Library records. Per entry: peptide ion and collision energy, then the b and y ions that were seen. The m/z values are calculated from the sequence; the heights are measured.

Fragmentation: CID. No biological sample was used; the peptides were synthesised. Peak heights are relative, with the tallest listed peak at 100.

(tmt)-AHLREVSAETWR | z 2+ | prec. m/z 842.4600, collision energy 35
301.207 10 b1
361.198 10 y2
438.266 20 b2
462.246 70 y3
551.350 20 b3
611.841 30 b9++
662.326 40 y5
692.360 20 y11++
707.451 30 b4
749.358 10 y6
755.404 50 b11++
848.426 20 y7
935.562 10 b6
977.469 30 y8
1093.632 10 b8
1222.674 100 b9
1323.722 20 b10
1509.801 50 b11

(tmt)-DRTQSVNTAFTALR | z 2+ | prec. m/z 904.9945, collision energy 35
345.197 5 b1
359.240 2 y3
447.246 1 y8++
460.288 2 y4
501.298 5 b2
515.778 1 b7++
566.301 3 b8++
602.346 8 b3
607.356 2 y5
675.354 6 b10++
678.393 5 y6
725.878 6 b11++
730.405 3 b4
732.900 100 y13++
761.397 18 b12++
779.441 5 y7
817.437 16 b5
893.484 1 y8
916.505 2 b6
992.552 2 y9
1030.548 2 b7
1079.584 4 y10
1202.633 2 b9
1207.643 5 y11
1308.691 8 y12
1349.701 3 b10
1450.749 3 b11
1464.792 2 y13
1521.786 4 b12
1634.870 16 b13

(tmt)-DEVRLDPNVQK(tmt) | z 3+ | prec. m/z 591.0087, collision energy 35
345.197 5 b1
365.208 5 b4++
376.276 4 y1
407.753 3 y5++
474.240 14 b2
479.264 100 b6++
504.334 5 y2
573.308 5 b3
603.403 3 y3
634.346 1 b9++
649.393 8 y9++
698.375 3 b10++
713.914 3 y10++
814.498 95 y5
957.520 3 b6

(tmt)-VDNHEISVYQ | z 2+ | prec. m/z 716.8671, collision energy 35
310.140 37 y2
409.208 1 y3
412.709 51 b5++
444.266 13 b2
469.251 42 b6++
495.238 5 y8++
496.240 9 y4
512.767 47 b7++
558.308 5 b3
562.301 35 b8++
609.324 5 y5
643.833 100 b9++
695.367 13 b4
824.410 17 b5
875.426 1 y7
937.494 38 b6
989.469 5 y8
1024.526 8 b7
1123.594 40 b8
1286.658 6 b9

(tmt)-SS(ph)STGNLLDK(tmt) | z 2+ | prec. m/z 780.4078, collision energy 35
317.202 7 b1
376.276 100 y1
484.201 12 b2
491.303 20 y2
571.233 2 b3
604.387 17 y3
672.280 2 b4
717.471 21 y4
729.302 2 b5
831.514 10 y5
843.345 9 b6
888.535 26 y6
956.429 12 b7
989.583 18 y7
1069.513 18 b8
1076.615 56 y8
1184.540 51 b9
1243.613 2 y9

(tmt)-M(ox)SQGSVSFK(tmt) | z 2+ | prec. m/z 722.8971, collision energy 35
376.276 50 y1
523.344 50 y2
610.376 100 y3
853.498 100 y6
1068.589 100 y8
1069.519 50 b8

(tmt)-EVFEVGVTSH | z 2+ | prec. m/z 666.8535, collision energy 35
243.109 22 y2
344.156 31 y3
359.213 19 b1
438.217 2 y8++
443.225 3 y4
458.281 18 b2
487.751 2 y9++
500.246 27 y5
599.315 28 y6
605.350 15 b3
728.357 5 y7
734.392 58 b4
833.461 60 b5
875.426 11 y8
890.482 57 b6
974.494 9 y9
989.551 100 b7
1090.598 64 b8
1177.630 54 b9

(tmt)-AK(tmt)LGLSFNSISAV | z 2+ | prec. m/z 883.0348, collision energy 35
301.207 2 b1
514.847 5 b6++
588.381 8 b7++
645.403 41 b8++
658.465 6 b2
688.919 100 b9++
737.383 25 y7
745.461 52 b10++
771.549 9 b3
788.977 70 b11++
824.415 33 y8
828.571 3 b4
941.655 10 b5
1028.687 5 b6
1175.755 4 b7
1289.798 4 b8
1376.830 2 b9
1464.862 1 y12
1489.914 3 b10

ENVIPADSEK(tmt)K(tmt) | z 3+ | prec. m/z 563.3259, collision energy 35
244.093 1 b2
343.161 9 b3
376.276 5 y1
431.792 1 y3++
456.245 15 b4
475.308 3 y4++
532.821 7 y5++
553.298 2 b5
616.866 100 y7++
656.851 3 b10++
673.408 12 y8++
722.942 5 y9++

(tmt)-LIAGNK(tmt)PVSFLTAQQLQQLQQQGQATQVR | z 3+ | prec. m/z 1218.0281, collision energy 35
351.698 2 y6++
402.246 13 y3
456.338 12 b2
503.294 21 y4
527.375 10 b3
528.352 7 b6++
572.297 2 y10++
574.331 28 y5
576.879 1 b7++
584.397 5 b4
626.413 13 b8++
628.839 3 y11++
669.929 14 b9++
692.868 2 y12++
698.440 11 b5
702.389 13 y6
743.463 13 b10++
759.411 77 y7
800.005 28 b11++
813.440 2 y14++
850.529 35 b12++
886.048 13 b13++
887.469 64 y8
941.498 8 y16++
950.077 54 b14++
977.017 3 y17++
1014.106 100 b15++
1015.528 86 y9
1027.541 8 y18++
1055.698 36 b6
1070.648 68 b16++
1084.083 8 y19++
1134.678 97 b17++
1143.587 83 y10
1152.750 1 b7
1198.707 45 b18++
1201.133 5 y21++
1250.667 1 y22++
1251.819 22 b8
1255.249 86 b19++
1256.671 72 y11
1299.193 7 y23++
1319.278 66 b20++
1338.851 3 b9
1383.307 83 b21++
1384.729 57 y12
1447.337 96 b22++
1475.848 23 b23++
1477.822 10 y24++
1485.919 11 b10
1512.788 47 y13
1539.877 84 b24++
1563.354 12 y26++
1575.395 77 b25++
1599.003 30 b11
1625.872 77 y14
1655.415 18 y28++
1689.948 30 b27++
1700.051 11 b12
1739.483 68 b28++
1753.930 20 y15
1771.088 11 b13
1881.989 9 y16
1899.147 9 b14
1953.026 5 y17